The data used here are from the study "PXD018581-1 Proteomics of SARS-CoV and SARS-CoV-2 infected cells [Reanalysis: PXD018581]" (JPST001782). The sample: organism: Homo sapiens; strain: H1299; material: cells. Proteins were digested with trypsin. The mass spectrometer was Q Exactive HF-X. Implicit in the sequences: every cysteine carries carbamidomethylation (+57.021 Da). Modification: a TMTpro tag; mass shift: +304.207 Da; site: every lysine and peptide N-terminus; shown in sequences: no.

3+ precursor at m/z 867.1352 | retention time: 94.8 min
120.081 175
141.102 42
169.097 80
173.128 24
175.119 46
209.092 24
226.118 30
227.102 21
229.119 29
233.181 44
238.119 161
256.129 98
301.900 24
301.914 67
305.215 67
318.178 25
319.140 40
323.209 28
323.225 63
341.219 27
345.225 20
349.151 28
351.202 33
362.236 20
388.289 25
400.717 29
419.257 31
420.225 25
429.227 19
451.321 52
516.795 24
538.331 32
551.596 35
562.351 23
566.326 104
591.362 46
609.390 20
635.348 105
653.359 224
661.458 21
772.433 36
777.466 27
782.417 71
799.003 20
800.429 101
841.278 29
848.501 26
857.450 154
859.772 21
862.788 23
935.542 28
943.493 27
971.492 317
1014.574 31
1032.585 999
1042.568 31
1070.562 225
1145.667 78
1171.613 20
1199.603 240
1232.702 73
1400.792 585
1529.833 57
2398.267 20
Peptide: GGFSFGNVEPASLPSASVFVLGR
How sure: 0.99
Modified residues: only the fixed ones | Mass error: +2.7 ppm | Bonds covered: 17 of 22 | Measured neutral mass: 2598.384 Da | Order taken from the database: P10-A11, P14-S15, S17-V18, F19-V20, L21-G22
Fragment assignments: F immonium (120.081), internal PA-CO (141.102), internal PA (169.097), y1 (175.119), internal EP-H2O (209.092), internal EP (227.102), internal VE (229.119), internal PAS-H2O (238.119), internal PAS (256.129), cleaved tag (305.215), internal FGN (319.140), y3 (345.225), b1 (362.236), b2 (419.257), y10 2+ (516.795), a3 (538.331), b3 (566.326), y5 (591.362), b4-H2O (635.348), b4 (653.359), a5 (772.433), y7 (777.466), b5-H2O (782.417), b5 (800.429), y8 (848.501), b6 (857.450), a7 (943.493), b7 (971.492), y10-H2O (1014.574), y10 (1032.585), a8 (1042.568), b8 (1070.562), y11 (1145.667), a9 (1171.613), b9 (1199.603), y12 (1232.702), y14 (1400.792), y15 (1529.833)